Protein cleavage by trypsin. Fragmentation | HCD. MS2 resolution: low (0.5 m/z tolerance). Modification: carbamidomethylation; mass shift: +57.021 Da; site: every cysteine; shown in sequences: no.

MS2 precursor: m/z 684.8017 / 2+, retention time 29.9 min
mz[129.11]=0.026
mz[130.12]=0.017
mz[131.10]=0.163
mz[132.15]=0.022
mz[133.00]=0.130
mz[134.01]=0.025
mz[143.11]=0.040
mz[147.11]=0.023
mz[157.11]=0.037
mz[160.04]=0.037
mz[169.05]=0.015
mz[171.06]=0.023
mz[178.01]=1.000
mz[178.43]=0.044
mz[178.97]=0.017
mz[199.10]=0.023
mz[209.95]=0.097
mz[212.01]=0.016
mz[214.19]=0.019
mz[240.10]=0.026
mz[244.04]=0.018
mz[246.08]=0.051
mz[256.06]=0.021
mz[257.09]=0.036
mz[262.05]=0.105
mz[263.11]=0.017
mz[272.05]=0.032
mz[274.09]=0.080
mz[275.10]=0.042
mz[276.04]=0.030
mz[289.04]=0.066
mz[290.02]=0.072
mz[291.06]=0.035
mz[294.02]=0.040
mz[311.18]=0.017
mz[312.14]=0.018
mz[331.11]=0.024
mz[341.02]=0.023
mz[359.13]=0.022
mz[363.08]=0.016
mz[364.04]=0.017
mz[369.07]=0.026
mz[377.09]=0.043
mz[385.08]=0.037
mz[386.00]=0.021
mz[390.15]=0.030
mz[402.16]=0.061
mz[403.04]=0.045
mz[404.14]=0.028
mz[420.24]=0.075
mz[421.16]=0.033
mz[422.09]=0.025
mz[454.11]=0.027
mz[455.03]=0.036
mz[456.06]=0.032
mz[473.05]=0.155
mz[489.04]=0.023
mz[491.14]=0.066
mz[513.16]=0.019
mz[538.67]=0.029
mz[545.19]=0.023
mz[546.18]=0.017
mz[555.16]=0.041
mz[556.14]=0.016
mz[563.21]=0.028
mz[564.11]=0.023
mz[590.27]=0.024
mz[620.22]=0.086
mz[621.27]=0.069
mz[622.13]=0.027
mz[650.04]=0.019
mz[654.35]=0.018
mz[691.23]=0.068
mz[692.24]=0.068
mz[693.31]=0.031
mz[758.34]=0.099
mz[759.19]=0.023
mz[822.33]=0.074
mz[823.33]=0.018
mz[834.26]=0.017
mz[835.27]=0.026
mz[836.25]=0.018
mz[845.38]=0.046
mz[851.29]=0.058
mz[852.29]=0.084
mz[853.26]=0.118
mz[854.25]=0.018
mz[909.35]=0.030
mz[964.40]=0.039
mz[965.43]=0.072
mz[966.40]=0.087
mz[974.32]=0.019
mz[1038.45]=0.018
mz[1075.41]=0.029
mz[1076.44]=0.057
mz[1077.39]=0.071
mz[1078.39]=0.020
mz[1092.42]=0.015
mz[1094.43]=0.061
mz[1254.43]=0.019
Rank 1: GLCESPAVTCM(ox)K
Reliability: 0.90
Modified residues: oxidation on M11
Theoretical neutral mass: 1367.5883 Da
Mass error: +0.4 ppm
Bond coverage: 8 of 11
Precursor neutral mass: 1367.589 Da
Fragment matches:
y(1)-H2O: 129.11
a(2): 143.11
y(1): 147.11
b(2): 171.06
y(2): 294.02
b(3): 331.11
y(3): 454.11
y(4): 555.16
y(4) iso1: 556.14
y(7): 822.33
y(7) iso1: 823.33
y(8): 909.35
b(10): 1075.41